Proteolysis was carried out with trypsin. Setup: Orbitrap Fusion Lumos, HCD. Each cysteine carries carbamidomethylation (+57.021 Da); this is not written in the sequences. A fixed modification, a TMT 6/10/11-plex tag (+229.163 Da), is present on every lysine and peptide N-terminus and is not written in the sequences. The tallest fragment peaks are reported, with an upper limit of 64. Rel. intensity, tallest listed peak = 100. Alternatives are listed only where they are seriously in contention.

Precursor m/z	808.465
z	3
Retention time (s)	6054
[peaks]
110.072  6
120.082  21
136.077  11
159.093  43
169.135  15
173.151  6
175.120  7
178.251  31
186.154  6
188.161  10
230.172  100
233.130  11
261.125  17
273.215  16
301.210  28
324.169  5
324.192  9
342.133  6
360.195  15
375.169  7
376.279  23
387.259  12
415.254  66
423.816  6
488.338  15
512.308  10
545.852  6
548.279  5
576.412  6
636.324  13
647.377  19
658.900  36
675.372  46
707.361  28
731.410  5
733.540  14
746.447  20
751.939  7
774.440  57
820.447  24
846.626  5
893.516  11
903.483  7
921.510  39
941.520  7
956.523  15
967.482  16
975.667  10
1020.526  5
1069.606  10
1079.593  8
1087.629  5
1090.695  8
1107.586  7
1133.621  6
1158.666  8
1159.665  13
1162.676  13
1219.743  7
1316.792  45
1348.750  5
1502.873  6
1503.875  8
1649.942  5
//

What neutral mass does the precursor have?
The neutral mass is 2422.373 Da, from (m/z − 1.00728) × 3.

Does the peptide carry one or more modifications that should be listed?
No, none to report.

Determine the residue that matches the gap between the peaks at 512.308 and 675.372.
The step is 163.064; tyrosine (Y) has residue mass 163.063 and matches it.

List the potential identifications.
ANPYVFWPEDEIKK 99%

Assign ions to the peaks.
230.172 tag ion
415.254 b2
774.440 b5
675.372 b4
1316.792 y7
159.093 imm. W
921.510 b6
658.900 y7^2
301.210 b1
376.279 y1
120.082 imm. F
746.447 a5
647.377 a4
261.125 int PY
273.215 a1
360.195 int PYV
488.338 y4^2
733.540 y2
387.259 a2
233.130 int PY-28
893.516 a6
136.077 imm. Y
512.308 b3
975.667 y4
1079.593 a7
1503.875 y8 isotope
1090.695 y5
941.520 int PEDEIK
751.939 y8^2
1107.586 b7
1219.743 y6
375.169 int NPY
1502.873 y8
342.133 int PED
545.852 y5^2
423.816 y3^2
846.626 y3
1649.942 y9

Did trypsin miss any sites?
1: after K13.

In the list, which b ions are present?
b1, b2, b3, b4, b5, b6 and b7.

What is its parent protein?
Sulfite reductase, dissimilatory-type alpha subunit (Dhaf_0252, B8G0Q1), residues 384 to 397.

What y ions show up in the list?
y1, y2, y3, y4, y5, y6, y7, y8 and y9.